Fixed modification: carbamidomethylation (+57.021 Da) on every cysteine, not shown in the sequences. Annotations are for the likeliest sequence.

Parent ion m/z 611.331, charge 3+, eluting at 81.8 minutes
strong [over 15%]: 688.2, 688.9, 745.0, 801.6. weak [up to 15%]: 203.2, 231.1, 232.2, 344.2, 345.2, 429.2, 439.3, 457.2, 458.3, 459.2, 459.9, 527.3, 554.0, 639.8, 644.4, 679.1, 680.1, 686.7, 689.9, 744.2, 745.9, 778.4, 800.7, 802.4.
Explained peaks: {"y4": 527.3, "y9²⁺": 554.0, "y11²⁺": 639.8, "y12²⁺": 688.2, "y12³⁺": 459.2, "y13²⁺": 745.0, "y14²⁺": 801.6, "b2": 231.1, "b3": 344.2, "b4": 457.2, "b4 13C": 458.3}
Top hit: TELLPGDR(+10.01)DNLAIQTR(+10.01) (0.90)
Mods: a heavy SILAC label on R8 and a heavy SILAC label on R16
Calculated monoisotopic mass: 1830.9703 Da
Intensity explained: 65%
Bond coverage: 6 of 15
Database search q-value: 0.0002
Source protein: Insulin-like growth factor-binding protein 7 (IGFBP7, Q16270)
Neutral mass: 1830.971 Da
Order not shown by the fragments: T1-E2, G6-D7, R8-A12, I13-R16

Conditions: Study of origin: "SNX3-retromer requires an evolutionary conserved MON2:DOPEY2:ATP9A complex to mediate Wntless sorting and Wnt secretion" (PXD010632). The material is from Homo sapiens. Sample details: strain: RPE-1; material: cell lysate; extract: GFP nanotrap immunoprecipitation; silac channels: GFP (light), GFP-SNX3 (medium), GFP-SNX12 (heavy). Protein cleavage by trypsin. Data were collected with CID fragmentation on LTQ Orbitrap Velos. The fragment scans are low resolution (about ±0.5 m/z).